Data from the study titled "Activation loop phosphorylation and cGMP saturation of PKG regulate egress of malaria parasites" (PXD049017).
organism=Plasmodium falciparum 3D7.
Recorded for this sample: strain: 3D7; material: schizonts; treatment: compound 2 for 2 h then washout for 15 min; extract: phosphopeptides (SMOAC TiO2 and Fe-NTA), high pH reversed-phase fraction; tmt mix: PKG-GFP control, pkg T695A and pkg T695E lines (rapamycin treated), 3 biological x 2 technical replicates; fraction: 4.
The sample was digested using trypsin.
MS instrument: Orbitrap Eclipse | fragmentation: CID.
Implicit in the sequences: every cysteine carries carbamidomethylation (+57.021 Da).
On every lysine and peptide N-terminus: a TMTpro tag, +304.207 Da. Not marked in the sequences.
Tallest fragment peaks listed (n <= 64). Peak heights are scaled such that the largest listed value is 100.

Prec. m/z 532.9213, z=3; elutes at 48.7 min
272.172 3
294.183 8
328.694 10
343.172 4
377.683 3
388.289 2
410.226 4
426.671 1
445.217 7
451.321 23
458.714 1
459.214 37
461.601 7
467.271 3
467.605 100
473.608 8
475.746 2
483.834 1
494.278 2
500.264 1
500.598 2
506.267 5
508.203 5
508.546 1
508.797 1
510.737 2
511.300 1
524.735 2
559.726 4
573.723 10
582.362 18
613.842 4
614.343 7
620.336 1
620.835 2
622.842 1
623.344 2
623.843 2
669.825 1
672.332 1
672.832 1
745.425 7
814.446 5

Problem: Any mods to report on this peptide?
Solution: Yes, the peptide bears phosphorylation on S3 and phosphorylation on S4.

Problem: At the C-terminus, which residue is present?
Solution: Lysine, symbol K.

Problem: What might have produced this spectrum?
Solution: RGS(+79.97)S(+79.97)YMK
Estimated confidence: 99%

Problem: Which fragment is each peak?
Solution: 294.183 [b(3)-H3PO4²⁺], 343.172 [b(3)²⁺], 377.683 [b(4)-H3PO4²⁺], 426.671 [b(4)²⁺], 451.321 [y(1)], 459.214 [b(5)-H3PO4²⁺], 500.264 [precursor-H3PO4³⁺], 500.598 [precursor-H3PO4³⁺+i], 508.203 [b(5)²⁺], 524.735 [b(6)-H3PO4²⁺], 559.726 [y(6)-H2O²⁺], 573.723 [b(6)²⁺], 582.362 [y(2)], 745.425 [y(3)], 814.446 [y(4)-H3PO4]

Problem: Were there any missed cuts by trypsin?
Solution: Total missed: 1 (after R1).

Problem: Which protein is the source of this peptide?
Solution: Serine/arginine-rich splicing factor 4 (PF3D7_1022400, Q8IJI0), residues 184 to 190.